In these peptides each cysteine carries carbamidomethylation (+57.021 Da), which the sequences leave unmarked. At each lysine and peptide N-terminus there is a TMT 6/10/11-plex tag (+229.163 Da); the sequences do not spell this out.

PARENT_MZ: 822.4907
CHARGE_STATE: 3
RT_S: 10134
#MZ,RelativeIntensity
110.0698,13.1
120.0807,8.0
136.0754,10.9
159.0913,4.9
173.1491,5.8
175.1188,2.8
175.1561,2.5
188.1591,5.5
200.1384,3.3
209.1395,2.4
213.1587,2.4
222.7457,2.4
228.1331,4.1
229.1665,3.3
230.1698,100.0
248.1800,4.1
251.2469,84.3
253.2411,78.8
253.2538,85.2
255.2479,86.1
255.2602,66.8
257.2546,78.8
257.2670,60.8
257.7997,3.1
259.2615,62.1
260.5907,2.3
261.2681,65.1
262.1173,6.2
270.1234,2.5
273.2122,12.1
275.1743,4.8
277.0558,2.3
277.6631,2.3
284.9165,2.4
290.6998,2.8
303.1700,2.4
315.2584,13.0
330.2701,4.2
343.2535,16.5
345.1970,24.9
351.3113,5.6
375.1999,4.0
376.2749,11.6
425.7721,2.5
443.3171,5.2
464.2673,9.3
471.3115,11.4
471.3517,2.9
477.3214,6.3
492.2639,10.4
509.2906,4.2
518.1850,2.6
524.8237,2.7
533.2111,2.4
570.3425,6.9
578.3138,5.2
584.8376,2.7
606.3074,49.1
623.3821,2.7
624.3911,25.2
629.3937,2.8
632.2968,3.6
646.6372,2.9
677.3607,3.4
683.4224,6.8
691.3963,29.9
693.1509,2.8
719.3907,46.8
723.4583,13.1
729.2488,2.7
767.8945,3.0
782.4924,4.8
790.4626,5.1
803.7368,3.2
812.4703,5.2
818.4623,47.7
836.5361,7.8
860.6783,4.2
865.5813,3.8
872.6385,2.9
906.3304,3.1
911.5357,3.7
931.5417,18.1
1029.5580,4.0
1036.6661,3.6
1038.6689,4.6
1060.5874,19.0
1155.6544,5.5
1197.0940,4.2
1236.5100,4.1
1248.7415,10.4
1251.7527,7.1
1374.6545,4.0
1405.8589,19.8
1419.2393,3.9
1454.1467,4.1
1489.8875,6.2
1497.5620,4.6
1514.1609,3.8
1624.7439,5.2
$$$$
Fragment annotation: 120.0807: immonium F, 230.1698: whole tag, 345.1970: b1, 375.1999: internal FNL, 376.2749: y1, 464.2673: a2, 477.3214: y2, 492.2639: b2, 570.3425: internal PDK, 578.3138: a3, 606.3074: b3, 624.3911: y3, 683.4224: internal PDKL, 691.3963: a4, 719.3907: b4, 723.4583: y4, 782.4924: internal PDKLV, 790.4626: a5, 818.4623: b5, 836.5361: y5, 931.5417: b6, 1060.5874: b7
First choice: DFNLVLEPDKLVFTK
Confidence: near certain
Modified residues: only the fixed ones
Explained intensity: 32%
Backbone bonds with an ion: 12 of 14
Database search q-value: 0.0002
From protein: ADAM10 endopeptidase (MGAL_10B037494, A0A8B6G2M1)
Position in protein: 51-65
Precursor neutral mass: 2464.450 Da

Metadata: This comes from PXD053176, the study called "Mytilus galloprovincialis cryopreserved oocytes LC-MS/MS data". Taxonomy: Mytilus galloprovincialis. Recorded for this sample: material: oocytes; multiplexed conditions: seawater control, DMSO 1.5 M, ethylene glycol 1.5 M, each cryoprotectant with flash freezing or monitored slow freezing; fraction: 7. Proteolysis was carried out with trypsin. Instrument for these spectra: LTQ Orbitrap Elite.